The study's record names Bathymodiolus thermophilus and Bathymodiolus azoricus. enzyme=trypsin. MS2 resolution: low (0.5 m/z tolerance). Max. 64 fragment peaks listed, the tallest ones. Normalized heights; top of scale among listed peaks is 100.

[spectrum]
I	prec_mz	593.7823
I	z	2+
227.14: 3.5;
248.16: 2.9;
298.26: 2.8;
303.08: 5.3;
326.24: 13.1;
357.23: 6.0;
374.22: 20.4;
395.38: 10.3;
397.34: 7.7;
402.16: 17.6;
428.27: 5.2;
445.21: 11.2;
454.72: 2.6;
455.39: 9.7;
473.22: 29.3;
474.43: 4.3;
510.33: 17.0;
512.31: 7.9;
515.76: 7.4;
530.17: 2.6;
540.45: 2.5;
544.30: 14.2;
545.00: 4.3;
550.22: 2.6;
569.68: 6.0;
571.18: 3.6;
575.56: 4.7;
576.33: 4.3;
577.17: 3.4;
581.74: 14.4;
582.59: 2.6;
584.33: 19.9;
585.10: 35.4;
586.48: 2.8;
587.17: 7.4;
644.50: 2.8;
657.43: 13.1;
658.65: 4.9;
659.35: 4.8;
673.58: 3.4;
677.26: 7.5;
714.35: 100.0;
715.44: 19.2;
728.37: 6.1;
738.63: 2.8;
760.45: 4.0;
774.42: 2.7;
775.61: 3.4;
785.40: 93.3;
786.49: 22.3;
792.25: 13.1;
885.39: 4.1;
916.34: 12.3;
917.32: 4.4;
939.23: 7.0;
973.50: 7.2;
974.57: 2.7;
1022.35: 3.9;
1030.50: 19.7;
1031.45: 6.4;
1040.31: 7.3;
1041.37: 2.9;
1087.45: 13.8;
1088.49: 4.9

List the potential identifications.
VGGGMAGFDFTK
Est. probability: 99%
Alternatives: none

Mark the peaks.
  248.16 y2
  395.38 y3
  510.33 y4
  657.43 y5
  714.35 y6
  785.40 y7
  916.34 y8
  973.50 y9
  1030.50 y10
  515.76 y10++
  1087.45 y11
  544.30 y11++
  402.16 b5
  473.22 b6
  530.17 b7
  677.26 b8
  792.25 b9
  512.31 b7-H2O
  659.35 b8-H2O
  774.42 b9-H2O
  1022.35 b11-H2O
  374.22 a5
  445.21 a6
  585.10 precursor-H2O++
  715.44 y6 13C
  786.49 y7 13C
  917.32 y8 13C
  974.57 y9 13C
  1031.45 y10 13C
  1088.49 y11 13C

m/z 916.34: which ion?
For m/z 916.34, the assignment is y8: the last 8 residues (MAGFDFTK), charge 1+.

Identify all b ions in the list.
b5, b6, b7, b8 and b9.